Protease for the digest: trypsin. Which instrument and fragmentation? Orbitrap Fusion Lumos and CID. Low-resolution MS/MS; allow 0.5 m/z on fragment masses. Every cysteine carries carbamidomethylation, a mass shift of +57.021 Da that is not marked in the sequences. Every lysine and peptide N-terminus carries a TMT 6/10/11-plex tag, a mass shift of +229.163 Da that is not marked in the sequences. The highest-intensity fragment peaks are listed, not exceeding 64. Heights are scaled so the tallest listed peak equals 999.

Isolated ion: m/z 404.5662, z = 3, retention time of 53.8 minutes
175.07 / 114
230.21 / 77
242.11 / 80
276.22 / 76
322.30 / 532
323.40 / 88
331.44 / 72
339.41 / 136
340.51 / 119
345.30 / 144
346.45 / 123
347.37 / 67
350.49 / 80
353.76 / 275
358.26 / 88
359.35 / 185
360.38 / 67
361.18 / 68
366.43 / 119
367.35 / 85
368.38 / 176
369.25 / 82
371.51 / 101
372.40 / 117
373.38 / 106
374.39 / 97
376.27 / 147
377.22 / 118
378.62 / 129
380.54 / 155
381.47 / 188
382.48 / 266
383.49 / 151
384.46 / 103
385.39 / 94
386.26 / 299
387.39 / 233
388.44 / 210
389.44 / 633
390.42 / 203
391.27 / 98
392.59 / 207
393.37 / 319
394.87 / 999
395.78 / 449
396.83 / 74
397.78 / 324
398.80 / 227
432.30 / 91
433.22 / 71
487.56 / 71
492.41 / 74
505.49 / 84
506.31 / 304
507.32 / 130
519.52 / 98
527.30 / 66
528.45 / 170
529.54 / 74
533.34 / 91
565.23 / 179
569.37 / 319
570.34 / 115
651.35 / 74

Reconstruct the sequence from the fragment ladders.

The precursor at m/z 404.5662 with charge 3+ has a neutral mass of 1210.677 Da.

Reading the y ions from the C-terminus, with water plus a proton (19.018) as the start:
y1 175.07: +156.05 = R
y2 322.30: +147.23 = F
y3 393.37: +71.07 = A
y4 506.31: +112.94 = L/I
From the final y ion to the full peptide (MH+): 705.37 = residues left unassigned

b series (read from the N-terminus; start 1.007, a proton):
b1 331.44: +330.43 = T with the terminal +229.16
b2 432.30: +100.86 = T
b3 569.37: +137.07 = H

Across the two ladders, b 569.37 to the complement of y 506.31: 137.01 = H

Matched peptide: TTHHLAFR. Calculated mass: 1210.677 Da. The mass differences alone cannot distinguish L from I.

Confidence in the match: near certain
Ion assignments: y1 175.07; y2 322.30; b1 331.44; b4++ 353.76; y3 393.37; b2 432.30; y4 506.31; y4 M+1 507.32; b7++ 519.52; b3 569.37; b3 M+1 570.34